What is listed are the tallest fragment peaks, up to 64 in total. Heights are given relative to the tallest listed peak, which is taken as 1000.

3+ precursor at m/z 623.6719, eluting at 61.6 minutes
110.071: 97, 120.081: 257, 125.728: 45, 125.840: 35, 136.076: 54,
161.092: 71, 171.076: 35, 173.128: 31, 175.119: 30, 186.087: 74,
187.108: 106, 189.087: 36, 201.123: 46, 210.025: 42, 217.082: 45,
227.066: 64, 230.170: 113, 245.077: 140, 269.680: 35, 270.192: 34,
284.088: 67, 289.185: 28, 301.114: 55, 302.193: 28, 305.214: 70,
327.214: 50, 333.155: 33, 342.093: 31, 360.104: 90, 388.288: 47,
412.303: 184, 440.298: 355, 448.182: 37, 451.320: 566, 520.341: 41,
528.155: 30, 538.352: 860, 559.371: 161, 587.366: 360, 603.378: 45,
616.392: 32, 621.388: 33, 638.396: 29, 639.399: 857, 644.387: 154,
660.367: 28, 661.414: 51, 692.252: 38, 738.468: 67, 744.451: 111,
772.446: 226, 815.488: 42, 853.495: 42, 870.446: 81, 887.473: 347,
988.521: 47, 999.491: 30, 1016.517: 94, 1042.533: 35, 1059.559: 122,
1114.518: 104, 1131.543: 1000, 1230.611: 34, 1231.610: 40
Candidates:
* RIGIFGQDEDVTSK(+304.21) 99%
PTMs: a TMTpro tag on K14
Molecular formula: C75[13C]7H134N20[15N]2O27
Monoisotopic mass: 1867.9964 Da
Precursor neutral mass: 1867.994 Da
Peaks accounted for:
120.081,imm. F
161.092,internal-TS-CO
171.076,internal-TS-H2O
173.128,internal-VT-CO
186.087,internal-GQ
189.087,internal-TS
201.123,internal-VT
217.082,internal-DE-CO
227.066,internal-DE-H2O
245.077,internal-DE
269.680,y2^2
270.192,b2
301.114,internal-GQD
305.214,whole tag
327.214,b3
333.155,internal-FGQ
342.093,internal-DED-H2O
360.104,internal-DED
412.303,a4
440.298,b4
448.182,internal-FGQD
451.320,y1
520.341,y2-H2O
538.352,y2
559.371,a5
587.366,b5
616.392,a6
621.388,y3-H2O
639.399,y3
644.387,b6
738.468,y4
744.451,a7
772.446,b7
853.495,y5
870.446,b8-NH3
887.473,b8
988.521,a9
999.491,b9-NH3
1016.517,b9
1114.518,b10-NH3
1131.543,b10
1230.611,b11
1231.610,b11+i

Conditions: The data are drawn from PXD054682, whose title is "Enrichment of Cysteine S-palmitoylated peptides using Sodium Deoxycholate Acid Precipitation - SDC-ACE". Species listed for the study: Acyrthosiphon pisum and Mus musculus. Experimental condition: material: tissue membrane protein fraction (pooled TMT mix of six tissues); tmt channels: kidney, heart, brain, liver, brown adipose tissue, white adipose tissue (2 replicates each), tissue mixture; extract: SDC-ACE enriched de-palmitoylated peptides; method: TMTpro labelling, high pH RP fractionation, Orbitrap Exploris 480, HCD; fraction: high pH fraction 05. Enzyme used for proteolysis: trypsin. Precursors were fragmented using HCD.